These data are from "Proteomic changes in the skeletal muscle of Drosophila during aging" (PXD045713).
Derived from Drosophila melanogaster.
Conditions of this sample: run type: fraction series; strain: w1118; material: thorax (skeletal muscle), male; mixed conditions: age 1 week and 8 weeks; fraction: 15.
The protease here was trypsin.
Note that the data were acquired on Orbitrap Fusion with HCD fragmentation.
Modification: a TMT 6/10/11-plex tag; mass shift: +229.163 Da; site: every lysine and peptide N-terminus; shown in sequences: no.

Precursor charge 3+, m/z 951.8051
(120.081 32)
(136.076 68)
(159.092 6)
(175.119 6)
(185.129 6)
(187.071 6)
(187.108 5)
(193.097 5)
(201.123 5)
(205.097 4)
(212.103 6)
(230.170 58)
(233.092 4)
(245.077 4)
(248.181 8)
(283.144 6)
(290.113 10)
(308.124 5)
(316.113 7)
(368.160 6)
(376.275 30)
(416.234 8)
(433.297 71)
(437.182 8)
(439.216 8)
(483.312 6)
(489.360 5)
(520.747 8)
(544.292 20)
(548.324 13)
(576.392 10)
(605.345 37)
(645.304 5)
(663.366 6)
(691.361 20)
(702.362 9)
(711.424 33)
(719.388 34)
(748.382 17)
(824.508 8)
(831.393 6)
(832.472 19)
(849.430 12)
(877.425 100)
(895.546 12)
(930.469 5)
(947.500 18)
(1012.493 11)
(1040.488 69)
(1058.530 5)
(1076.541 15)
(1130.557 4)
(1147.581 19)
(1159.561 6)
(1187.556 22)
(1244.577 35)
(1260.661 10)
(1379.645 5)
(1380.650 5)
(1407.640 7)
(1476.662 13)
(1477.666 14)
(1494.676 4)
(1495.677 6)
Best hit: GEQFGEYFGYSVLAEDLNGDGK (high, 99%)
Chemical formula: C123[13C]8H191N27[15N]2O42
Monoisotopic mass: 2852.3910 Da
Precursor mass error: +0.8 ppm
Cleavages seen: 20 of 21
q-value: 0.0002
Organism: Drosophila melanogaster
Precursor neutral mass: 2852.393 Da
Annotation: immonium F 120.081; immonium Y 136.076; internal LA 185.129; internal GE 187.071; internal SV 187.108; internal FG 205.097; whole tag 230.170; internal ED 245.077; internal GYS-H2O 290.113; internal GYS 308.124; internal AED 316.113; internal YFG 368.160; y1 376.275; b2 416.234; y2 433.297; b3 544.292; y3 548.324; y4 605.345; a4 663.366; b4 691.361; y5-NH3 702.362; y5 719.388; b5 748.382; y6 832.472; a6 849.430; b6 877.425; y7-NH3 930.469; y7 947.500; a7 1012.493; b7 1040.488; y8-H2O 1058.530; y8 1076.541; y9-NH3 1130.557; y9 1147.581; a8 1159.561; b8 1187.556; b9 1244.577; y10 1260.661; a10 1379.645; a10 13C 1380.650; b10 1407.640; b11-H2O 1476.662; b11-H2O 13C 1477.666; b11 1494.676; b11 13C 1495.677